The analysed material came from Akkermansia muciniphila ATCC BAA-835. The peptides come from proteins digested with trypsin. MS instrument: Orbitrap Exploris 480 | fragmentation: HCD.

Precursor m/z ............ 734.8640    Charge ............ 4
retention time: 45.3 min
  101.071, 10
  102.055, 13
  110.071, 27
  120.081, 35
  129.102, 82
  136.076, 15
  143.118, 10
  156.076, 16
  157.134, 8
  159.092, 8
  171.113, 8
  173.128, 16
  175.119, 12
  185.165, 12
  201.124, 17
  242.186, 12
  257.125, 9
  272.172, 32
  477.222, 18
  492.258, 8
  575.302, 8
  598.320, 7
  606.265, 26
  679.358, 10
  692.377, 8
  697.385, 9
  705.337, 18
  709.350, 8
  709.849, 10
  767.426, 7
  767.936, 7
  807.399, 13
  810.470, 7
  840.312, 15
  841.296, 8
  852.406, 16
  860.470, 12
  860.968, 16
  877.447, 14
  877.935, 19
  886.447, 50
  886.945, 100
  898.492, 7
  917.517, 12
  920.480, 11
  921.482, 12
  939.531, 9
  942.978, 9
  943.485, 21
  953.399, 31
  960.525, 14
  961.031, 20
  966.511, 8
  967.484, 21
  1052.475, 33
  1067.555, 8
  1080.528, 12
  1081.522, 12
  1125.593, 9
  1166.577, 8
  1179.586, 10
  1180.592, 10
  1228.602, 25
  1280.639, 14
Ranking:
* YKQDSCDIVIPSGLHTVDIFVENMGR: confident
Mods: none
Calculated mass: 2935.4208 Da
Precursor error: +2.1 ppm
Intensity explained: 50%
Bond coverage: 13 of 25
Taxon: Akkermansia muciniphila
Order not fixed by the main ion series: Y1-D7, P11-L14, D18-I19, N23-G25
Peak identities:
886.945: y16++ iso1
886.447: y16++
120.081: immonium F
1052.475: b9
953.399: b8
110.071: immonium H
606.265: y5
877.935: y16-NH3++
705.337: y6
477.222: y4
852.406: y7
840.312: b7
136.076: immonium Y
1280.639: y11
877.447: y16-H2O++
102.055: immonium E
1080.528: y9
175.119: y1
1180.592: y10 iso1
1179.586: y10
709.849: y12++ iso1
101.071: immonium Q
942.978: y17++
709.350: y12++
492.258: internal PSGLH
Probable co-eluting peptide: LKCWELVEVLTH (2+, m/z 735.40): y1 156.076, b2 242.186, y2 257.125, y5 598.320, y6 697.385, y7 810.470, y9 1125.593, y10 1228.602